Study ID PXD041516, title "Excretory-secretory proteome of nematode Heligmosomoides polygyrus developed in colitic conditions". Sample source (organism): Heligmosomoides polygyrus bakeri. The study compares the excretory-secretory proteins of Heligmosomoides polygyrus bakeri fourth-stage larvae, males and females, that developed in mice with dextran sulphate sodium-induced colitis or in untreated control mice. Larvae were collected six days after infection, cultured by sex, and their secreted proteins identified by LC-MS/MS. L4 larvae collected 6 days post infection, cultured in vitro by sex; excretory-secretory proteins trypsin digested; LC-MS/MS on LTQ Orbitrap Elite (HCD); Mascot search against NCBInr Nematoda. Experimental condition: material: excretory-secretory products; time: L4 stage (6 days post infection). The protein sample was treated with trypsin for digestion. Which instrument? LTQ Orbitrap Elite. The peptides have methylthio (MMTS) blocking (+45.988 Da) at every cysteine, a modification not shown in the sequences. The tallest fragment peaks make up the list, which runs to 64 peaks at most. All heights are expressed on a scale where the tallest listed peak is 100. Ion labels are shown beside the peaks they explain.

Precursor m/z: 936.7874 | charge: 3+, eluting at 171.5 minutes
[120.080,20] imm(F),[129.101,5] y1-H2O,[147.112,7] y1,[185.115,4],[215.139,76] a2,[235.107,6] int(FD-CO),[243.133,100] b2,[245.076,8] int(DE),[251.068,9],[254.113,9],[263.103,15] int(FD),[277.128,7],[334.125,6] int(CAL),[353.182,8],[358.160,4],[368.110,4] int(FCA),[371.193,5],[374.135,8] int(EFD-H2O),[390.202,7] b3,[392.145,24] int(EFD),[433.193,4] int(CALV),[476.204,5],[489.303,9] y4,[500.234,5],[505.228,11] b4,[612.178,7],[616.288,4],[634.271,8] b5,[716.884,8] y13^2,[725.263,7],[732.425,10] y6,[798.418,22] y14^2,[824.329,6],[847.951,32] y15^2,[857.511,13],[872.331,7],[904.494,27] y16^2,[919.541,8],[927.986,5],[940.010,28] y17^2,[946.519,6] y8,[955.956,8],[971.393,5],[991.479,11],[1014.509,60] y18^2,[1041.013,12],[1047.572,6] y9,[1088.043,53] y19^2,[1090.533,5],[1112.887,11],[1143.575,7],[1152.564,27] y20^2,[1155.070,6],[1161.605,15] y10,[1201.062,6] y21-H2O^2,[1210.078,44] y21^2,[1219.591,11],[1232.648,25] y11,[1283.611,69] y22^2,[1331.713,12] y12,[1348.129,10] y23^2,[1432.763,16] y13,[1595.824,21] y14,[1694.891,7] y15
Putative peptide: LEFDEFCALVYTVANTVDKDTLQK (0.99)
Mods: only the fixed ones; Monoisotopic mass: 2807.3398 Da; Precursor mass error: +0.2 ppm; Explained intensity: 81%; Protein: Troponin C (HPBE_LOCUS10945, A0A183FSK9); Order taken from the database: V17-D18, K19-D20, T21-Q23